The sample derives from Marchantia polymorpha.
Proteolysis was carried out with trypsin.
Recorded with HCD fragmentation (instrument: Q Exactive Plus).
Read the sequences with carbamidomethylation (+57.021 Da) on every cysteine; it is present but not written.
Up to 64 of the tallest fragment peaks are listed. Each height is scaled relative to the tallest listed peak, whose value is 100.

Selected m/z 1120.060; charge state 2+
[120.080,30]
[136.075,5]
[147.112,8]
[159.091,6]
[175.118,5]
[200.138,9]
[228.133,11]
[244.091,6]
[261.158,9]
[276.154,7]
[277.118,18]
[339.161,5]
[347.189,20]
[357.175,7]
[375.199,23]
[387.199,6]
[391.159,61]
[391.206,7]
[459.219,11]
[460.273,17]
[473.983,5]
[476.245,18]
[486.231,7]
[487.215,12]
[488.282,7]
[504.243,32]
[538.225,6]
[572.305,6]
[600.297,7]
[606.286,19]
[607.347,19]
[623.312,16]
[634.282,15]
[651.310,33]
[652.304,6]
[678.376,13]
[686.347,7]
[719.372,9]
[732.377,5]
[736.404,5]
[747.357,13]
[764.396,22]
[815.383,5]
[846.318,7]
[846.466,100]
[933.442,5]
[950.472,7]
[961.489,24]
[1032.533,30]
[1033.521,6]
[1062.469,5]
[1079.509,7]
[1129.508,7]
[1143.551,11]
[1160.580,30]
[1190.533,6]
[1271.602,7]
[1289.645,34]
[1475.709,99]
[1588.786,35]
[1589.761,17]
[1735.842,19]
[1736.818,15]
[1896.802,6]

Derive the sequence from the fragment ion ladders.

The precursor ion at m/z 1120.060 carries charge 2+, so its neutral mass is 2238.105 Da.

Reading the y ions from the C-terminus, with water plus a proton (19.018) as the start:
y1 147.112: +128.094 = K
y2 276.154: +129.042 = E
y3 347.189: +71.035 = A
y4 460.273: +113.084 = L/I
y5 607.347: +147.074 = F
y6 678.376: +71.029 = A
y8 846.466: +168.090 = a gap consistent with A + P
y9 961.489: +115.023 = D
y10 1032.533: +71.044 = A
y11 1160.580: +128.047 = Q
y13 1475.709: +315.129 = a gap consistent with E + W
y14 1588.786: +113.077 = L/I
y15 1735.842: +147.056 = F
Final y -> MH+: 503.27 = an unassigned stretch

b-ion series, N-terminus onward, starting at 1.007 (a proton):
b2 277.118: +276.111 = a gap consistent with E + F
b3 391.159: +114.041 = N
b4 504.243: +113.084 = L/I
b5 651.310: +147.067 = F
b6 764.396: +113.086 = L/I
b7 950.472: +186.076 = W
b8 1079.509: +129.037 = E

Reading, N- to C-terminus: <276.111>NLFLWEQAD<168.090>AFLAEK (unresolved stretches are given as masses). Any L could be I.

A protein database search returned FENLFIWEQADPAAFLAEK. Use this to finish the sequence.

276.111 = FE (calculated 276.111)
168.090 = PA (calculated 168.090)
Whole peptide: calculated 2238.100 Da, measured 2238.105.

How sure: 99%
Ions assigned: 846.466 is y(8); 1475.709 is y(13); 391.159 is b(3); 1588.786 is y(14); 1289.645 is y(12); 651.310 is b(5); 504.243 is b(4); 1032.533 is y(10); 120.080 is F immonium; 1160.580 is y(11); 961.489 is y(9); 375.199 is int. NLF; 764.396 is b(6); 347.189 is y(3); 1735.842 is y(15); 607.347 is y(5); 277.118 is b(2); 476.245 is a(4); 460.273 is y(4); 623.312 is a(5); 634.282 is b(5)-17; 747.357 is b(6)-17; 678.376 is y(6); 487.215 is b(4)-17; 1143.551 is y(11)-17; 228.133 is int. NL; 200.138 is int. NL-28; 261.158 is int. LF; 147.112 is y(1); 488.282 is int. NLFI; 276.154 is y(2); 486.231 is b(4)-18; 1271.602 is y(12)-18; 950.472 is b(7); 1079.509 is b(8); 357.175 is int. ENL; 1190.533 is b(9)-17; 244.091 is int. EN; 159.091 is W immonium; 387.199 is int. PAAF; 933.442 is b(7)-17; 339.161 is int. ENL-18; 732.377 is y(7)-17